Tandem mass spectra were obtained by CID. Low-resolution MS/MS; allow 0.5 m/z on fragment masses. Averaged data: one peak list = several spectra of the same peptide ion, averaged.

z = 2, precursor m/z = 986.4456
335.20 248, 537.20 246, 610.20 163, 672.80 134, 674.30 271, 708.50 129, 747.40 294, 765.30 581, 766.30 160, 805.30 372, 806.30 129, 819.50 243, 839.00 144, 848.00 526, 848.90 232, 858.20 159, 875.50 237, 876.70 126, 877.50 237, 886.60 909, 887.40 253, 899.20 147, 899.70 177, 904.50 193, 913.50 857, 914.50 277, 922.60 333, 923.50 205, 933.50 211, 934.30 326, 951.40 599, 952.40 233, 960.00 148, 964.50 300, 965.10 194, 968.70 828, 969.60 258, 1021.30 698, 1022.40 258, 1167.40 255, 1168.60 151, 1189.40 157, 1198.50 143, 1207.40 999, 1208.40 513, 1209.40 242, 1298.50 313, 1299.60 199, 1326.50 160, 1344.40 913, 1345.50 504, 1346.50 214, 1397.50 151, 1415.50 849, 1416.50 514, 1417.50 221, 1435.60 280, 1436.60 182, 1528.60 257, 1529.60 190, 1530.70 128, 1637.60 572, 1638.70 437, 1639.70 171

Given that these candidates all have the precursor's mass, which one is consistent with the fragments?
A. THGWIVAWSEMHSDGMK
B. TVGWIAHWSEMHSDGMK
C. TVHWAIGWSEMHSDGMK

TVGWIAHWSEMHSDGMK, candidate B.

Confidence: 0.99
Peak identities: y3 335.20, y5 537.20, b6-H2O 610.20, y11^2 672.80, y6 674.30, y12^2 708.50, b7-H2O 747.40, b7 765.30, b7 13C 766.30, y7 805.30, y7 13C 806.30, b14^2 819.50, b15^2 848.00, y15-H2O^2 877.50, y15^2 886.60, b16^2 913.50, y8 934.30, b8 951.40, b8 13C 952.40, y9 1021.30, y9 13C 1022.40, b10 1167.40, b10 13C 1168.60, y10-H2O 1189.40, y10 1207.40, y10 13C 1208.40, b11 1298.50, b11 13C 1299.60, y11-H2O 1326.50, y11 1344.40, y11 13C 1345.50, y12-H2O 1397.50, y12 1415.50, y12 13C 1416.50, b12 1435.60, b12 13C 1436.60, y13 1528.60, y13 13C 1529.60, b14 1637.60, b14 13C 1638.70